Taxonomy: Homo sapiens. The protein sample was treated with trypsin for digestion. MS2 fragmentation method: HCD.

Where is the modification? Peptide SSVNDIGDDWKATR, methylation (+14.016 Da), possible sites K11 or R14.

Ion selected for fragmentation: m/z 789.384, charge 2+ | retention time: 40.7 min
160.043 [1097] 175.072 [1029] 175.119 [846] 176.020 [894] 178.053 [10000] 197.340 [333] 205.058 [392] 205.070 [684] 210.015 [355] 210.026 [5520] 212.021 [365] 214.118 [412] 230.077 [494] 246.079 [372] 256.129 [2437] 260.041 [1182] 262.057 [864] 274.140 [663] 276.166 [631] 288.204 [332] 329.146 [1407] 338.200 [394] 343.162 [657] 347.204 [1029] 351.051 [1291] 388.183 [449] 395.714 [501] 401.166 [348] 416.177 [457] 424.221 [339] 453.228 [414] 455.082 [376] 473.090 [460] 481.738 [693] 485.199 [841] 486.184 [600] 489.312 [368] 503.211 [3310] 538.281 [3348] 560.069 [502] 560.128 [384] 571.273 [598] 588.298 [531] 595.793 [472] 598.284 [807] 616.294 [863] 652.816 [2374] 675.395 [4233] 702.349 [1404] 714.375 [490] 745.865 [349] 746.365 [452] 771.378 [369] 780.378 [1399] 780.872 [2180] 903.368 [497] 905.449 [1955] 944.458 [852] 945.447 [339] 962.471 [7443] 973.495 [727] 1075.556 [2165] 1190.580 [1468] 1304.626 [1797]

Localized to K11: SSVNDIGDDWK[Methyl]ATR. Take y1 at 175.119, y2 at 276.166 and y3 at 347.204: this evidence fits K11 and not R14.

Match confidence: 90%
Peak identities:
175.072 → b2
175.119 → y1
214.118 → internal VN
230.077 → internal ND
256.129 → b3-H2O
274.140 → b3
276.166 → y2
329.146 → internal VND
343.162 → internal NDI
347.204 → y3
388.183 → b4
401.166 → internal DIGD
416.177 → internal SVND
453.228 → y7^2
481.738 → y8^2
485.199 → b5-H2O
486.184 → b5-NH3
489.312 → y4
503.211 → b5
538.281 → y9^2
588.298 → a6
595.793 → y10^2
598.284 → b6-H2O
616.294 → b6
652.816 → y11^2
675.395 → y5
702.349 → y12^2
745.865 → y13^2
746.365 → y13^2 iso1
780.378 → prec-H2O^2
780.872 → prec-NH3^2
903.368 → b9
905.449 → y7
944.458 → y8-H2O
945.447 → y8-NH3
962.471 → y8
1075.556 → y9
1190.580 → y10
1304.626 → y11